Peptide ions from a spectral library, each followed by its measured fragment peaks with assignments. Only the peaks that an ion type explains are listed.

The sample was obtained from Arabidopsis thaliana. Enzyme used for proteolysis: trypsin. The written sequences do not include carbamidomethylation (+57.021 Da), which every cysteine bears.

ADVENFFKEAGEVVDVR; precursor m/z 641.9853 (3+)
159.08: 113 = a2
175.12: 170 = y1
187.07: 178 = b2
187.11: 84 = DV-CO internal
201.12: 166 = VE-CO internal
215.10: 42 = DV internal
229.12: 129 = VE internal
234.12: 50 = NF-CO internal
244.09: 64 = EN internal
257.16: 37 = y2-NH3
258.14: 38 = a3
262.12: 58 = NF internal
274.19: 999 = y2
276.17: 70 = FK internal
286.14: 176 = b3
343.16: 47 = VEN internal
389.21: 140 = y3
391.16: 65 = ENF internal
409.18: 47 = NFF internal
415.18: 48 = b4
488.28: 268 = y4
512.20: 45 = b5-NH3
551.30: 65 = y10^2
587.35: 256 = y5
624.83: 63 = y11^2
659.26: 45 = b6-NH3
676.29: 59 = b6
698.38: 111 = y6-H2O
716.39: 81 = y6
755.39: 158 = y13^2
773.41: 427 = y7
810.91: 56 = y14-H2O^2
811.40: 72 = y14-H2O^2 iso1
819.91: 149 = y14^2
844.45: 248 = y8
866.41: 36 = b16-H2O^2
869.44: 82 = y15^2
926.95: 39 = y16^2
973.49: 311 = y9
1080.49: 56 = b9
1101.59: 135 = y10
1248.67: 73 = y11
Confidence: very high

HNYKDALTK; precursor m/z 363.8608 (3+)
84.08: 620 = imm K-NH3
86.10: 999 = imm L/I
88.04: 45 = imm D
110.07: 415 = imm H
129.10: 737 = y1-H2O
130.09: 230 = y1-NH3
136.08: 68 = imm Y
147.11: 269 = y1
230.15: 40 = y2-H2O
235.08: 25 = b2-NH3
248.16: 174 = y2
252.11: 243 = b2
300.15: 34 = DAL internal
320.64: 63 = b5-H2O^2
329.65: 72 = b5^2
357.86: 25 = parent-H2O^3
361.24: 63 = y3
397.16: 141 = b3-H2O
415.17: 89 = b3
432.28: 78 = y4
543.26: 29 = b4
547.31: 130 = y5
Confidence: very high

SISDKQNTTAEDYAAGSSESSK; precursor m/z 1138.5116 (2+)
173.13: 335 = a2
201.12: 337 = b2
321.18: 367 = y3
537.25: 306 = y5
624.28: 287 = y6
641.33: 219 = b6-H2O
659.33: 579 = b6
681.30: 815 = y7
752.35: 999 = y8
773.38: 250 = b7
823.38: 470 = y9
874.42: 274 = b8
986.44: 829 = y10
1101.47: 272 = y11
1130.01: 277 = parent-NH3^2
1230.52: 327 = y12
1290.58: 520 = b12
1301.54: 447 = y13
1402.60: 586 = y14
1503.65: 643 = y15
1524.70: 264 = b14
1595.74: 370 = b15
1617.68: 437 = y16
1728.75: 357 = y17-NH3
1745.75: 618 = y17
Confidence: very high

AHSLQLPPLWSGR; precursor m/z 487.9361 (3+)
101.07: 63 = imm Q
110.07: 102 = imm H
159.09: 172 = imm W
173.13: 52 = SL-CO internal
175.12: 148 = y1
183.15: 80 = LP-CO internal
201.12: 57 = SL internal
209.10: 164 = b2
211.15: 77 = LP internal
269.14: 64 = b5^2
272.18: 33 = LW-CO internal
296.14: 86 = b3
300.17: 43 = LW internal
319.17: 104 = y3
325.68: 41 = b6^2
329.18: 37 = SLQ internal
358.20: 169 = y6^2
374.21: 65 = b7^2
391.21: 94 = b4-H2O
406.73: 562 = y7^2
409.22: 89 = b4
505.25: 348 = y4
509.29: 62 = a5
519.27: 58 = b5-H2O
537.28: 458 = b5
618.34: 201 = y5
622.37: 64 = a6
632.35: 111 = b6-H2O
650.36: 487 = b6
698.36: 51 = y6-NH3
715.39: 999 = y6
795.41: 50 = y7-NH3
812.44: 339 = y7
Confidence: very high